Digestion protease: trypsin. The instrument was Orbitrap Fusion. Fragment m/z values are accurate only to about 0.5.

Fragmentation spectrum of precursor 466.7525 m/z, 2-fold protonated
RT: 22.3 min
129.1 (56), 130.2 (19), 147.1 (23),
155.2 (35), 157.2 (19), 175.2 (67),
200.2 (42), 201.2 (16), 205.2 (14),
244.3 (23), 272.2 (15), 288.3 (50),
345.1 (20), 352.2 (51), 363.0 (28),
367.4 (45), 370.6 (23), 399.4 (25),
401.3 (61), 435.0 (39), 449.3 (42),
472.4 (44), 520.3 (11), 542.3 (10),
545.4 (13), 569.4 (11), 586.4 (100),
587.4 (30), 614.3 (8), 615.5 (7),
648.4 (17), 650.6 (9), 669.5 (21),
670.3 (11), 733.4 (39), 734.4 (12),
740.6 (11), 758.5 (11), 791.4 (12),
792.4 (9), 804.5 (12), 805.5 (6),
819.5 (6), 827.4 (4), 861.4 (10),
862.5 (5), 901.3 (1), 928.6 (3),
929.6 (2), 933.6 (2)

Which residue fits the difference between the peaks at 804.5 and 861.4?
The interval measures 56.9 and matches glycine (G), residue mass 57.0.

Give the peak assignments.
ion	m/z
y5+	586.4
y1+	175.2
y3+	401.3
b2+	129.1
y2+	288.3
y6++	367.4
y4+	472.4
b3+	200.2
y6+	733.4
y5+ iso1	587.4
y1-H2O+	157.2
y6+ iso1	734.4
y7+	804.5
y5-NH3+	569.4
b8+	758.5
y8+	861.4
y7+ iso1	805.5
y8+ iso1	862.5

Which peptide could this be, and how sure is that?
AGAM[+15.9949]NALIR
Confidence: probable, 85%
Competing matches: AGAM[+15.9949]NALLR [unlikely, 15%]

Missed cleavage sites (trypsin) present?
Zero.

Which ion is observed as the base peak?
The peak at m/z 586.4 belongs to y5+, i.e. the last 5 residues (NALIR), charge 1+.

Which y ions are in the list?
y1, y2, y3, y4, y5, y6, y7 and y8.